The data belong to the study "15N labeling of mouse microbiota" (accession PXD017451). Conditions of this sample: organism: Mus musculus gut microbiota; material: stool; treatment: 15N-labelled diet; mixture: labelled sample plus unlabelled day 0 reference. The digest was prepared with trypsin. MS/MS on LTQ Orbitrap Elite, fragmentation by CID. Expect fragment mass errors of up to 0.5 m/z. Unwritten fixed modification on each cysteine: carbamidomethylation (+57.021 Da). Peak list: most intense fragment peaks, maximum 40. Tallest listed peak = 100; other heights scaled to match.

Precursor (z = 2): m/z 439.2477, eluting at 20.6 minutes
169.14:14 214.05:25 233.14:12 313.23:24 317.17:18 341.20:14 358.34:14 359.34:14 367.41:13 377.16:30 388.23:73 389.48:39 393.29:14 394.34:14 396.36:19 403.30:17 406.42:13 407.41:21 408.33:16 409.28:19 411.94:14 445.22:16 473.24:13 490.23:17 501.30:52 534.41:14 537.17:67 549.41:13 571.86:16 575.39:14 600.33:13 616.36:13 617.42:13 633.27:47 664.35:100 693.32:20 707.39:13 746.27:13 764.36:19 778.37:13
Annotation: 317.17: y3+ | 388.23: y4+ | 501.30: y5+ | 664.35: y6+ | 778.37: y7+ | 214.05: b2+ | 377.16: b3+ | 490.23: b4+ | 473.24: b4-NH3+
Proposed peptide: VNYLAAAR
Est. probability: 99%
Calculated mass: 876.4818 Da
Precursor mass error: -1.0 ppm
Matched intensity: 37%
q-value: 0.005
Precursor neutral mass: 876.481 Da
Order not shown by the fragments: A6-R8